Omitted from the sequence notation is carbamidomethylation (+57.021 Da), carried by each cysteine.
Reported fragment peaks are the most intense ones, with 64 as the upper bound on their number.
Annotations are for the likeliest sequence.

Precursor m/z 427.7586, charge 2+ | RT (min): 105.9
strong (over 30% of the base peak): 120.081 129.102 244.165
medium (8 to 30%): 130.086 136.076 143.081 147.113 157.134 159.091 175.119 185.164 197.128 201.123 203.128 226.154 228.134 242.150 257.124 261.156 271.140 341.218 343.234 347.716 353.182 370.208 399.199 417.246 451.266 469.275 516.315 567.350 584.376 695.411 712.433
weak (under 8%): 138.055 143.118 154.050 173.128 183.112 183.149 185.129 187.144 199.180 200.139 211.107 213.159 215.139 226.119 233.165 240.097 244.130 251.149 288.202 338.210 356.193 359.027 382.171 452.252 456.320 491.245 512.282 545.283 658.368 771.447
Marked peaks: 129.102 = y(1)-H2O, 130.086 = y(1)-NH3, 143.081 = b(1), 147.113 = y(1), 226.154 = y(2)-H2O, 244.165 = y(2), 271.140 = b(2), 341.218 = int QLV, 343.234 = y(3), 370.208 = int QQL, 382.171 = b(3)-NH3, 399.199 = b(3), 456.320 = y(4), 469.275 = int QQLV, 512.282 = b(4), 567.350 = y(5)-NH3, 584.376 = y(5), 695.411 = y(6)-NH3, 712.433 = y(6)
Interpretation: [+43.0058]-VQQLVPK 90%
Modified residues: carbamylation on the N-terminus
Monoisotopic mass: 853.5022 Da
Precursor error: +0.6 ppm
Cleavages seen: 6 of 6
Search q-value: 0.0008
From protein: Alpha-actinin-4 (ACTN4, O43707)
Position in protein: 626-632

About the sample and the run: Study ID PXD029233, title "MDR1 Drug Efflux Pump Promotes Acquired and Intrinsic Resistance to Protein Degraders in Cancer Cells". The sample was prepared from Homo sapiens. Recorded for this sample: strain: SUM159; material: cancer cells; resistance: MZ1-resistant; extract: total proteome. Protease used: trypsin. Fragmentation was carried out by HCD.